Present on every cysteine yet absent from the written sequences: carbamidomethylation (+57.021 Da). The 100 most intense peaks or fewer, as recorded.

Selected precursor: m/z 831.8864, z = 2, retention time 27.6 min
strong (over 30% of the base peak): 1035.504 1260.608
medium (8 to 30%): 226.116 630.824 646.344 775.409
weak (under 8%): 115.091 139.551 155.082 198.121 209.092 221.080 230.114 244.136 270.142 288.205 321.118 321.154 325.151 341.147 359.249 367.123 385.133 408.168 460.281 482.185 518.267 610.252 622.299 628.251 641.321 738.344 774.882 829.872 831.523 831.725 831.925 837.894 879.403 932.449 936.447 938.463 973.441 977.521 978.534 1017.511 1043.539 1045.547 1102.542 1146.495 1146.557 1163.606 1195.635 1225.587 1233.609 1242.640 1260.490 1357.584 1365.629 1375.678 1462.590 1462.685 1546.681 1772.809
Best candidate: EASDPQPYEGETALR
Posterior probability: 99%
Formula: C70H107N19O28
Theoretical neutral mass: 1661.7533 Da
Precursor error: +3.0 ppm
Explained intensity: 63%
Bonds covered: 9 of 14
Order not fixed by the main ion series: E1-A2, P5-Q6, G10-E11, T12-A13, L14-R15
What each peak is:
288.205 → y2
460.281 → y4
646.344 → y6
775.409 → y7
938.463 → y8
1035.504 → y9
518.267 → y9^2
1260.608 → y11
630.824 → y11^2
1375.678 → y12
1462.685 → y13
628.251 → b6
1017.511 → y9-H2O
1146.557 → y10-NH3
622.299 → y11-NH3^2
385.133 → b4-H2O
482.185 → b5-H2O
610.252 → b6-H2O
1357.584 → b13-H2O
341.147 → internal DPQ

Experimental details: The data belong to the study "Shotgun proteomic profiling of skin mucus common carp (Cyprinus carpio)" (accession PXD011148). The specimen is from Cyprinus carpio. Recorded for this sample: material: skin mucus; treatment: non-exposed control; group: non-exposed control. The digestion used trypsin. Data acquired on TripleTOF 5600.